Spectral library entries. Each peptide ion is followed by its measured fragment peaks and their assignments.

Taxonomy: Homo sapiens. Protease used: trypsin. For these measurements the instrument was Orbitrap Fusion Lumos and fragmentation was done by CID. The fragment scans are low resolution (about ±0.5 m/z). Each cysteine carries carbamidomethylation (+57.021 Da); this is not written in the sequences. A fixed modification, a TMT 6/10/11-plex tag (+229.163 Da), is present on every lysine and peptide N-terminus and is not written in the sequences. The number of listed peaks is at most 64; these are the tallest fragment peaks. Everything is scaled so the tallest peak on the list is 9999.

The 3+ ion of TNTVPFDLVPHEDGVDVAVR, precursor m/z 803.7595
360.11,1919
361.17,434
376.30,282
444.26,1222 "y4"
445.23,431
473.17,575
474.27,279
479.17,290
512.37,261
546.33,309 "b3"
549.04,1390 "y10^2"
553.92,1363
559.54,1237
579.83,299
585.81,554
588.52,857 "y11-18^2"
597.54,9999 "y11^2"
598.32,266
627.35,253 "b4-18"
645.39,4028 "b4"
646.40,1567 "b4 M+1"
647.24,540
691.49,388
703.71,940 "y13^2"
715.39,687 "y7"
716.39,300 "y7 M+1"
726.17,352
736.17,264
750.26,562
772.04,254
776.66,281
777.65,255
782.63,563
787.28,401
788.30,539
790.45,355 "b12^2"
830.51,714 "y8"
831.36,301 "y8 M+1"
848.26,618
859.49,333
869.80,279
906.55,330
926.58,388
941.47,281 "y9-18"
959.46,1195 "y9"
960.48,852 "y9 M+1"
983.97,1681 "b16^2"
1004.51,2519 "b7"
1005.52,1733 "b7 M+1"
1022.34,1476
1035.15,271
1068.88,397
1096.29,555
1097.41,473
1098.56,385
1099.30,393
1117.50,1098 "b8"
1118.56,1673 "b19^2"
1193.53,5170 "y11"
1194.57,5068
1195.65,267
1216.66,3652 "b9"
1217.69,4936
1218.71,296
Confidence: 0.99

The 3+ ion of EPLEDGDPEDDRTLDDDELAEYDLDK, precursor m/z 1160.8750
359.16,348 "b1"
376.30,642 "y1"
601.32,168
604.41,846 "y3"
605.47,174 "y3 M+1"
627.26,171
698.43,304 "b4"
716.35,216
719.42,213 "y4"
813.39,1559 "b5"
814.39,611 "b5 M+1"
882.37,409 "y5"
883.36,205 "y5 M+1"
942.41,518 "y14^2"
943.46,184
964.24,1534 "b15^2"
984.60,182
985.47,5043 "b7"
986.46,2463 "b7 M+1"
987.43,147
1011.56,321
1012.51,168
1020.75,1631 "y15^2"
1021.77,1719 "b16^2"
1057.42,335
1058.51,185
1069.26,146
1078.28,2766 "y16^2"
1079.27,1720
1082.60,260
1136.08,294
1172.41,394
1173.46,210
1195.63,235 "y8"
1196.57,145 "y8 M+1"
1230.73,180
1239.89,687
1248.94,9999 "y19^2"
1300.45,381
1306.57,185
1324.64,957 "y9"
1325.68,887 "y9 M+1"
1326.55,1019 "b10"
1327.52,626 "b10 M+1"
1334.89,2098 "y21^2"
1335.76,228
1344.53,157
1392.53,295
1438.96,197
1439.63,2203
1440.67,816
1441.57,595
1442.53,393
1552.92,421
1553.62,1848 "b25^2"
1554.68,1119 "y11"
1555.68,867 "y11 M+1"
1562.13,1241 "y25^2"
1662.31,422
1663.47,192
1664.31,223
1780.60,145
1892.64,266
1893.60,284
Confidence: 0.99

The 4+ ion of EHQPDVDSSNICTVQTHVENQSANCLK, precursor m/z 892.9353
376.29,3381 "y1"
418.84,1059 "b5^2"
468.33,1240 "b6^2 or a2"
489.32,3440 "y2"
496.24,1213 "b2"
525.87,1905 "b7^2"
624.29,2922 "b3"
649.37,2900 "y3"
660.90,1792
669.79,4101 "b10^2"
670.46,2037
712.60,1352
726.57,7978 "b11^2"
727.43,955
763.44,4174 "y4"
764.42,1462 "y4 M+1"
802.85,1307
806.29,984
806.91,1380
834.51,1896 "y5"
835.38,1180 "y5 M+1"
848.45,1004
857.49,947
860.81,1166
861.49,3134
866.17,935
871.37,939
878.21,868
879.68,1457 "y13^2"
880.34,962
883.78,970
906.73,2820
912.63,1244
921.48,2397 "y6"
929.26,1006 "y14^2"
930.41,3647
936.41,1273
970.76,1728 "b15^2 or y15-18^2"
974.39,4006 "b24^3"
977.05,1097
979.41,868 "y15^2"
980.08,2199
982.76,2375 "y24^3"
997.37,1651
1021.81,1420
1027.74,7123 "b25^3"
1035.05,1492
1050.74,2905
1051.54,2374
1059.73,9999 "y16^2"
1060.54,1340
1065.43,2717
1116.35,2968 "y17^2"
1139.53,853 "b18^2"
1173.49,2291
1203.81,2431 "b19^2"
1216.94,1583
1260.43,2397 "y20^2 or b20^2"
1261.12,1434
1309.40,1017
1317.83,2012 "y21^2"
1324.86,1730 "b21^2"
1368.34,861 "b22^2"
1404.08,2286
Confidence: 0.99